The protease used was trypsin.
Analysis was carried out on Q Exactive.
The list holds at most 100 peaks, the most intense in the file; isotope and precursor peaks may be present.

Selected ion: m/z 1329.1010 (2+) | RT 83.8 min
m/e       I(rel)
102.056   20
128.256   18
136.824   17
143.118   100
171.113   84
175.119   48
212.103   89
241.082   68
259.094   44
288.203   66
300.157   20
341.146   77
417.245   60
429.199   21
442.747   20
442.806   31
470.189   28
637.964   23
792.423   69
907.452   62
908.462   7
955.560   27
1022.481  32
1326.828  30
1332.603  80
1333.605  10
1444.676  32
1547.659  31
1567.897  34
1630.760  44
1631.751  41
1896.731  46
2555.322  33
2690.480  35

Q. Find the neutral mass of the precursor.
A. By the relation M = (m/z − 1.00728) × 2, M is 2656.187 Da.

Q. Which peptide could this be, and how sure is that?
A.
1. GIEEEPNEEGLQFYDDLFDELR (confidence 0.99)

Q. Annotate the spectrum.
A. 102.06 -> imm(E); 143.12 -> a2; 171.11 -> b2; 175.12 -> y1; 212.10 -> int. PN; 241.08 -> int. EE-H2O; 259.09 -> int. EE; 288.20 -> y2; 300.16 -> b3; 341.15 -> int. EPN; 417.25 -> y3; 429.20 -> b4; 470.19 -> int. EEPN; 792.42 -> y6; 907.45 -> y7; 908.46 -> y7 isotope; 1022.48 -> y8; 1332.60 -> y10; 1333.61 -> y10 isotope; 1630.76 -> y13; 1631.75 -> y13 isotope

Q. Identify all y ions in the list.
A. y1, y2, y3, y6, y7, y8, y10 and y13.

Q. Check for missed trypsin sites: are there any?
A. None.